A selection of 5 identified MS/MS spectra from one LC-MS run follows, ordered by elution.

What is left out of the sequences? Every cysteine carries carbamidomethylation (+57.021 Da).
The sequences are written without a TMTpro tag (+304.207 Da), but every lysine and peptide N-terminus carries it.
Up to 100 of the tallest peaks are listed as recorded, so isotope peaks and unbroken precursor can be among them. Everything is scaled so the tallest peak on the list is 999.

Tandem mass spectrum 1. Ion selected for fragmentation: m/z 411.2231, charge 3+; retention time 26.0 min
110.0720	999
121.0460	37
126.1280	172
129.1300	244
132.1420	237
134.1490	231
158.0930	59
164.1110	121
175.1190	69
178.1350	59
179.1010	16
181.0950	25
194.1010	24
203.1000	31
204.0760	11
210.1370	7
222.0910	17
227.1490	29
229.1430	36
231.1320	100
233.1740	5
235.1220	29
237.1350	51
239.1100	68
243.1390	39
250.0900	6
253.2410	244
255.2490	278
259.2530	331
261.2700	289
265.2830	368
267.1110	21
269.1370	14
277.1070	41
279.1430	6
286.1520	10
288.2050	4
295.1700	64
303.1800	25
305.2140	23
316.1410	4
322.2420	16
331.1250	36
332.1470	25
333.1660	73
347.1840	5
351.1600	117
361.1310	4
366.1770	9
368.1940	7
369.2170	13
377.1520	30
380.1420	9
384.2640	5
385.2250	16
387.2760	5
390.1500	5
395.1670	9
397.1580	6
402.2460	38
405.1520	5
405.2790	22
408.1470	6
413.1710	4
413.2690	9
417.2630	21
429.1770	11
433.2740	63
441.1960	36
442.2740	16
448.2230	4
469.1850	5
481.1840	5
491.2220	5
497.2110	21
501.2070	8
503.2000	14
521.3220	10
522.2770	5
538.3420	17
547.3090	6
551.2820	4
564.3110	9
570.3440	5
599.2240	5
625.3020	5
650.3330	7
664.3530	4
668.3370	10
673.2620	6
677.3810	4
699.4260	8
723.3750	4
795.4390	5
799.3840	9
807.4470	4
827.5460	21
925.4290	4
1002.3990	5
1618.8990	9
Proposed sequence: QMEHVQR
Estimated confidence: near certain
PTMs: only the fixed ones; Elemental formula: C45[13C]7H87N15[15N]2O15S; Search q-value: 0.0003; Neutral mass: 1230.647 Da; Order not fixed by the main ion series: E3-H4
Peaks accounted for: immonium H (110.07), reporter (126.13), reporter (129.13), reporter (132.14), reporter (134.15), y1-17 (158.09), y1 (175.12), y2-17 (286.15), y2 (303.18), intact tag (305.21), internal EHV (366.18), y3-17 (385.23), y3 (402.25), a1 (405.28), b1 (433.27), y4-17 (522.28), b2 (564.31), y5-18 (650.33), y6 (799.38)

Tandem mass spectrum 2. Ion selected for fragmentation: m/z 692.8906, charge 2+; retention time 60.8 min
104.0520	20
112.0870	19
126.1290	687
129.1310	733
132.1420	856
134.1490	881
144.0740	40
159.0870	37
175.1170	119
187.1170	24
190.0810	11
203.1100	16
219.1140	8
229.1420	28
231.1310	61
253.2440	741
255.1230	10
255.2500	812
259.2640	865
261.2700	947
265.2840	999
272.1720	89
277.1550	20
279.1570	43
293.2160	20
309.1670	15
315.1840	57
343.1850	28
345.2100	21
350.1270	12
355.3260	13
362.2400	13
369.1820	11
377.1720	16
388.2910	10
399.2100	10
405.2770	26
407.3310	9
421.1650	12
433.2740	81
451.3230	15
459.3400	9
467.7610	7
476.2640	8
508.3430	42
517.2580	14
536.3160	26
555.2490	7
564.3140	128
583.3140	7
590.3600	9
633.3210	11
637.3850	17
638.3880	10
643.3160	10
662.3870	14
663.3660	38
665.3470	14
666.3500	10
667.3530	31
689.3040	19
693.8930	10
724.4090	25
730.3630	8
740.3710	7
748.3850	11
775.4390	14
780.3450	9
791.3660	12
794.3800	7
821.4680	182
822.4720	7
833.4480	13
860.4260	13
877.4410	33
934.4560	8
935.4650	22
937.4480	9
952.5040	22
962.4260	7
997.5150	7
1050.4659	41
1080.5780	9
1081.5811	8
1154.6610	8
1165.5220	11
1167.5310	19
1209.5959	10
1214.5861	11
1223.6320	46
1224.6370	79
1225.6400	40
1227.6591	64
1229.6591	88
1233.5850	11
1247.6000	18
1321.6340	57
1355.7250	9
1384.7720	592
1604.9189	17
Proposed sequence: GAMPSEGK
Estimated confidence: very likely
PTMs: only the fixed ones; Elemental formula: C47[13C]14H103N11[15N]4O18S; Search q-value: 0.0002; Neutral mass: 1383.767 Da; Order not fixed by the main ion series: none
Peaks accounted for: immonium M (104.05), reporter (126.13), reporter (129.13), reporter (132.14), reporter (134.15), b1 (362.24), a2 (405.28), b2 (433.27), y1 (451.32), y2 (508.34), a3 (536.32), b3 (564.31), y3 (637.39), y3 13C (638.39), y4 (724.41), y5 (821.47), y5 13C (822.47), b6 (877.44), b7 (934.46), y6 (952.50), precursor (1384.77)

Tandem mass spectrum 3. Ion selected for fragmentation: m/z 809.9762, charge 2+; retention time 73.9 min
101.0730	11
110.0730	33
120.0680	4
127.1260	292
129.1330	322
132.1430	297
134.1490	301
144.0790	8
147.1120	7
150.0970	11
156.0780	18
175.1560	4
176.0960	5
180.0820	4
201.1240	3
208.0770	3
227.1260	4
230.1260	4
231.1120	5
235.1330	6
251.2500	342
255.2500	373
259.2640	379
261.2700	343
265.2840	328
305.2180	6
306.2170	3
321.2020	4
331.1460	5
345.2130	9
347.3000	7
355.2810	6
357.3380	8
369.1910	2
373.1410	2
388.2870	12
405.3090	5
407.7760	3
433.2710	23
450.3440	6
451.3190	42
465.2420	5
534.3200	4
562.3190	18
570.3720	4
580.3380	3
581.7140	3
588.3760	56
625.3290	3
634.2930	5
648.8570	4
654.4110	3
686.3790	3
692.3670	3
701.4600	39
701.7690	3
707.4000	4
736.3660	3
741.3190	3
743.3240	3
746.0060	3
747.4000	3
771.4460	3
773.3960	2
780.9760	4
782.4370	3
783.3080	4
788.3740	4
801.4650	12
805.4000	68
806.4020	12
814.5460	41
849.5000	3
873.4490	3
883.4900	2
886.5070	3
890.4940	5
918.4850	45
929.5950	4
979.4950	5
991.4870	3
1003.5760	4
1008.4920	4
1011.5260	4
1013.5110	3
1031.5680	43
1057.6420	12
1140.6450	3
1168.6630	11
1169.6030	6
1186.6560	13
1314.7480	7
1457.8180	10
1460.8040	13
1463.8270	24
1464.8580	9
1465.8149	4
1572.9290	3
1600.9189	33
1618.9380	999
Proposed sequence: QEQDLLHK
Estimated confidence: very likely
PTMs: only the fixed ones; Elemental formula: C59[13C]14H121N15[15N]4O21; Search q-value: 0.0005; Neutral mass: 1617.938 Da; Order not fixed by the main ion series: Q3-D4
Peaks accounted for: immonium H (110.07), reporter (127.13), reporter (129.13), reporter (132.14), reporter (134.15), y4^2 (407.78), b1 (433.27), y1 (451.32), a2 (534.32), b2 (562.32), y2 (588.38), y3 (701.46), b4-17 (788.37), precursor-17^2 (801.47), b4 (805.40), b4 13C (806.40), y4 (814.55), a5 (890.49), b5 (918.49), a6 (1003.58), b6 (1031.57), y6 (1057.64), y7-18 (1168.66), y7 (1186.66), precursor (1618.94)

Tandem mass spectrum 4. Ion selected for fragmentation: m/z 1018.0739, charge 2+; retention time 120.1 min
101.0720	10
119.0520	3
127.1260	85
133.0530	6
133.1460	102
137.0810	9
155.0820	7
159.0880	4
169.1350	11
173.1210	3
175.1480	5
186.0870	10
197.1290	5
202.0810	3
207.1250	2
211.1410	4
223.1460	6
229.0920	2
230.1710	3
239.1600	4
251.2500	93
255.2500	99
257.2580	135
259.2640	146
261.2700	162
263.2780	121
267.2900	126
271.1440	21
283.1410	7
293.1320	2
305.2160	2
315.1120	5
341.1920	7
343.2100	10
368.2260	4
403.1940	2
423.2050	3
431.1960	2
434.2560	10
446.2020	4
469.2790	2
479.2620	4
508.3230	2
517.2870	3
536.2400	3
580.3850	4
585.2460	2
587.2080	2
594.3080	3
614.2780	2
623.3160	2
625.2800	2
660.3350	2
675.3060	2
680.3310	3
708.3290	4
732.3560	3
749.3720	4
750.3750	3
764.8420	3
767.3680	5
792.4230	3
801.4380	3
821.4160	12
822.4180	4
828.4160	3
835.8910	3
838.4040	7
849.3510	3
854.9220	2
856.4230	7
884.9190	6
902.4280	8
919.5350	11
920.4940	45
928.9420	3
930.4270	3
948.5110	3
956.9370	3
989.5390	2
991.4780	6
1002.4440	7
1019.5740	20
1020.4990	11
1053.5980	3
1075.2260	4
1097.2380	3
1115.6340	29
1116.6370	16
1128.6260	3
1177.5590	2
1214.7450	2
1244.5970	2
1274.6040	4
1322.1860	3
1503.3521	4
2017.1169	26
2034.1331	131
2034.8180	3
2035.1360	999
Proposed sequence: ECGGIVPVPLEEK
Estimated confidence: very likely
PTMs: only the fixed ones; Elemental formula: C78[13C]14H153N17[15N]4O27S; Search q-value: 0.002; Neutral mass: 2034.133 Da; Order not fixed by the main ion series: C2-G4, P7-V8, P9-K13
Peaks accounted for: reporter (127.13), reporter (133.15), intact tag (305.22), b1 (434.26), a3 (623.32), a4 (680.33), b4 (708.33), y12^2 (801.44), b5 (821.42), b5 13C (822.42), y5 (919.54), b6 (920.49), y8 (1214.75), precursor (2035.14)

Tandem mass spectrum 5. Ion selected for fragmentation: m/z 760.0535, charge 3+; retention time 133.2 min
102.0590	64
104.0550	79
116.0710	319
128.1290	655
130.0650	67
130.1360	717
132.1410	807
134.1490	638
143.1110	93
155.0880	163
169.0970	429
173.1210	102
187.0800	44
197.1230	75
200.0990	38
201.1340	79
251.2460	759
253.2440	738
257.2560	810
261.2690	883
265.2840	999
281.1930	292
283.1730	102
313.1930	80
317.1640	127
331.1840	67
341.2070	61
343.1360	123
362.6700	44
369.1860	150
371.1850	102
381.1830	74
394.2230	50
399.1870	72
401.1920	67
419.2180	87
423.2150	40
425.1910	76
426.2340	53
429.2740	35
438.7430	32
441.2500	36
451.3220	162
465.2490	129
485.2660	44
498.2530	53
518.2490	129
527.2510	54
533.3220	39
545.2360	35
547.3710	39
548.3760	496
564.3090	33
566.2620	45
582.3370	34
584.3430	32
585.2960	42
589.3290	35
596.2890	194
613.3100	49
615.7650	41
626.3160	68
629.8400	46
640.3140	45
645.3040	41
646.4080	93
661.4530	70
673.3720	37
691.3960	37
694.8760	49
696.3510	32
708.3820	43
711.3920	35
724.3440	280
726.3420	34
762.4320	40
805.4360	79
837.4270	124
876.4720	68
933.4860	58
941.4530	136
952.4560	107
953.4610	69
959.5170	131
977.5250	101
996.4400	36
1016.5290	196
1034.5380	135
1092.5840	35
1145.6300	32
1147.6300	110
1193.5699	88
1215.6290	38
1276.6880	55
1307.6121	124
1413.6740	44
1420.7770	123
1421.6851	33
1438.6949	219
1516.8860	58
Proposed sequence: CMQLDTTGNLVPAETVQP
Estimated confidence: very likely
PTMs: only the fixed ones; Elemental formula: C90[13C]7H161N23[15N]2O33S2; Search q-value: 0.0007; Neutral mass: 2277.139 Da; Order not fixed by the main ion series: T6-L10, V11-Q17
Peaks accounted for: immonium M (104.06), y1 (116.07), reporter (128.13), reporter (130.14), reporter (132.14), reporter (134.15), y4-18 (426.23), b1 (465.25), b2 (596.29), y6-18 (626.32), a3 (696.35), b3 (724.34), b4 (837.43), b5 (952.46), b5 13C (953.46), b8-18 (1193.57), b9-18 (1307.61), b10-17 (1421.69), b10 (1438.69)
Looks chimeric with: VEGTNATGIEEIVIPK, 3+, precursor 760.11. Ions: y1 (451.32), b2 (533.32), y2 (548.38), y3 (661.45), b4 (691.40), b5 (805.44), b6 (876.47), b7 (977.53), b8 (1034.54), b9 (1147.63)

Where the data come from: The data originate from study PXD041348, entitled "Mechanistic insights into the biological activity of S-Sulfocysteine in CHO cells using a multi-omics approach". Derived from Cricetulus griseus. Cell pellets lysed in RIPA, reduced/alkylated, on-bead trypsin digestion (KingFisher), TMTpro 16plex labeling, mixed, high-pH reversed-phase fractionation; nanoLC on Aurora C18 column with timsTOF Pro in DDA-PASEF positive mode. Conditions of this sample: run type: fraction series; strain: CHO-K1 GS; material: cells; extract: tryptic peptides, high pH reversed-phase fraction; fraction: fraction 2. The digest was prepared with trypsin. Analysis was carried out on timsTOF Pro.